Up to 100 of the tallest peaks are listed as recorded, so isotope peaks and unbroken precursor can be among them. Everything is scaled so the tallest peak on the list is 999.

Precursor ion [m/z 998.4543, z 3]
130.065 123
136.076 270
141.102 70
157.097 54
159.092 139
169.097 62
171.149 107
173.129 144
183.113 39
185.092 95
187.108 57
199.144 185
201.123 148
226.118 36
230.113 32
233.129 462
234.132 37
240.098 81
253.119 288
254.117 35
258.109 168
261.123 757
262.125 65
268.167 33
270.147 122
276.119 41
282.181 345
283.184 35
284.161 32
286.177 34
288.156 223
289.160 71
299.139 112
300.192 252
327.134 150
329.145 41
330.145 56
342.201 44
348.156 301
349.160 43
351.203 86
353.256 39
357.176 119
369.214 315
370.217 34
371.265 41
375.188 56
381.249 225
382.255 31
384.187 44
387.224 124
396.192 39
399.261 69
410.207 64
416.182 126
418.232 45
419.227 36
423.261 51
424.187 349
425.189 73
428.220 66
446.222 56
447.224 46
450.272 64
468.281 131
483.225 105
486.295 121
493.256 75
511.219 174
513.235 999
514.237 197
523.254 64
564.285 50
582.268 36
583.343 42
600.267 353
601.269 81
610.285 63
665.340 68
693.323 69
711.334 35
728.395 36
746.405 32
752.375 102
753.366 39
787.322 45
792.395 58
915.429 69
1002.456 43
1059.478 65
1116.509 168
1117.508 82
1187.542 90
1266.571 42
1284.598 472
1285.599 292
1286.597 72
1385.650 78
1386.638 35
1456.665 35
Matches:
* SSTVAPSSSSGGSSAWTATPAGGSYSTAGFGGR (almost certain)
Formula: C125H189N37O49
Calculated mass: 2992.3435 Da
Precursor mass error: -0.8 ppm
Precursor neutral mass: 2992.341 Da
Peaks accounted for: 136.076 [immonium Y], 159.092 [immonium W], 226.118 [int. PAG], 230.113 [int. TAG], 258.109 [b3-H2O], 268.167 [int. VAP], 270.147 [int. ATP], 276.119 [b3], 288.156 [int. STV], 289.160 [int. STV isotope], 357.176 [b4-H2O], 369.214 [int. TVAP], 370.217 [int. TVAP isotope], 375.188 [b4], 418.232 [a5], 428.220 [b5-H2O], 446.222 [b5], 493.256 [y5], 564.285 [y6], 665.340 [y7], 693.323 [y15(2+)], 752.375 [y8], 915.429 [y9], 1002.456 [y10], 1059.478 [y11], 1116.509 [y12], 1117.508 [y12 isotope], 1187.542 [y13], 1266.571 [y14-H2O], 1284.598 [y14], 1285.599 [y14 isotope], 1286.597 [y14 2nd isotope], 1385.650 [y15], 1456.665 [y16]

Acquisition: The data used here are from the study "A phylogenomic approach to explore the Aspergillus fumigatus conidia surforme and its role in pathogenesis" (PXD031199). Experimental condition: material: conidial surface peptides (trypsin shaving); medium: potato dextrose agar. Digestion enzyme: trypsin. MS/MS acquired on Q Exactive HF.